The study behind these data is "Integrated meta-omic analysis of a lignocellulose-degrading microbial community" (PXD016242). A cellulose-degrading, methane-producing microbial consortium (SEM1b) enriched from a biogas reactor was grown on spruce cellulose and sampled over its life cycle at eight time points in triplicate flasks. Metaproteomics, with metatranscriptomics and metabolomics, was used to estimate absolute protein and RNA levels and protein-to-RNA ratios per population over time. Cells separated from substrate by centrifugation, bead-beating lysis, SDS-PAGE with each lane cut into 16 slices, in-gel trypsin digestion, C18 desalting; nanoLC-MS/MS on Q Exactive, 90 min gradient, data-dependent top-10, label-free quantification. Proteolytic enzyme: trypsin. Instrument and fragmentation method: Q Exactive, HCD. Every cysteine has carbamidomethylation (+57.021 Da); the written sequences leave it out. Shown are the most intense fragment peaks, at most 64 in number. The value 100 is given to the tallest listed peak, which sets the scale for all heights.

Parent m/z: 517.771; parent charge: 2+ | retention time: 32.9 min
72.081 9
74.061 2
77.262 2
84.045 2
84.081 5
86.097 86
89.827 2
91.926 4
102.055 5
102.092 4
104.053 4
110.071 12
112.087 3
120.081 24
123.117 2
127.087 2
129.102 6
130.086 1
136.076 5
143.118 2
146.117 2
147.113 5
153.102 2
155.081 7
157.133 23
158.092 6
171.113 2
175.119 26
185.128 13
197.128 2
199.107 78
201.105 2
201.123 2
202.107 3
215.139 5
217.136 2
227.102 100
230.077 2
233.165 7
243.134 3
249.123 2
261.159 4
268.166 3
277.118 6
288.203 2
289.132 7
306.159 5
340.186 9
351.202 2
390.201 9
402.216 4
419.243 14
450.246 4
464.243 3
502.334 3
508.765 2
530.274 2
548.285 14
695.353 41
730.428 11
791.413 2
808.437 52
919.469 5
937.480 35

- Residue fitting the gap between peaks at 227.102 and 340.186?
  A difference of 113.084 is observed; it matches leucine or isoleucine (L/I), residue mass 113.084.

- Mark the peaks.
  175.119 -> y1 | 306.159 -> y2 | 419.243 -> y3 | 548.285 -> y4 | 695.353 -> y5 | 808.437 -> y6 | 937.480 -> y7 | 227.102 -> b2 | 340.186 -> b3 | 158.092 -> y1-NH3 | 289.132 -> y2-NH3 | 402.216 -> y3-NH3 | 530.274 -> y4-H2O | 791.413 -> y6-NH3 | 919.469 -> y7-H2O | 199.107 -> a2 | 508.765 -> prec-H2O 2+ | 215.139 -> internal EI-CO | 233.165 -> internal IF-CO | 243.134 -> internal EI | 249.123 -> internal FE-CO | 261.159 -> internal IF | 277.118 -> internal FE | 390.201 -> internal EIF | 84.045 -> imm. E-H2O | 86.097 -> imm. L/I | 102.055 -> imm. E | 104.053 -> imm. M | 112.087 -> imm. R-NH3 | 120.081 -> imm. F

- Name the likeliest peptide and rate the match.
  PEIFELMR, 99%

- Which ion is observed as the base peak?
  m/z 227.102 is labelled b2, which refers to the first 2 residues (PE), charge 1+.

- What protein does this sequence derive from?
  Serine hydroxymethyltransferase (glyA, B5Y8G6, Coprothermobacter proteolyticus), residues 11 to 18.

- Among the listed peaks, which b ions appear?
  b2 and b3.